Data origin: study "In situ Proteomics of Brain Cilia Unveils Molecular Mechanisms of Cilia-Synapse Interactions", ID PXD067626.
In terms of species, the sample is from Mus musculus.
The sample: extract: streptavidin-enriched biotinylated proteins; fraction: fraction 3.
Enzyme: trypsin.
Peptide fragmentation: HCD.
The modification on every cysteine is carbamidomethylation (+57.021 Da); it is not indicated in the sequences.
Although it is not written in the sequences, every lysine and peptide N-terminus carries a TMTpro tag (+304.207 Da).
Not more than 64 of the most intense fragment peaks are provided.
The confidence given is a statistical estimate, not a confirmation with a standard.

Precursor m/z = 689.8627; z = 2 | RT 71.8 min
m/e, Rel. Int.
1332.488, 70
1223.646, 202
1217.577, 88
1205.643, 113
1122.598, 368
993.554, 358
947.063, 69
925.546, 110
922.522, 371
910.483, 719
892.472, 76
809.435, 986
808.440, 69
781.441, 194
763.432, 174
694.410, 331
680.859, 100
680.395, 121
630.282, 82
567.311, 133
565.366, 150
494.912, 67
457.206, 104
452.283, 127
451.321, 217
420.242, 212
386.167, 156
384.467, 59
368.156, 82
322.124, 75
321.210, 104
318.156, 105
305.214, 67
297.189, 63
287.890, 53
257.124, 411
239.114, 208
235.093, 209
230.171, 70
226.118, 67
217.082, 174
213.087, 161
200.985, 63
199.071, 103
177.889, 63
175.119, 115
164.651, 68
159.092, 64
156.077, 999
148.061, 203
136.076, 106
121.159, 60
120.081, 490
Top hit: DFLELAETH
Probability correct: 99%
Other candidates: none found
Formula: C56[13C]7H96N12[15N]2O20; Calculated mass: 1377.7101 Da; Precursor mass error: +0.6 ppm; Intensity explained: 57%; Cleavages seen: 8 of 8; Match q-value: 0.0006; Organism: Mus musculus
Assigned peaks:
156.077,y1
257.124,y2
386.167,y3
457.206,y4
420.242,b1
567.311,b2
680.395,b3
809.435,b4
922.522,b5
993.554,b6
1122.598,b7
1223.646,b8
239.114,y2-H2O
368.156,y3-H2O
1205.643,b8-H2O
781.441,a4
680.859,precursor-H2O 2+
120.081,imm. F
305.214,tag ion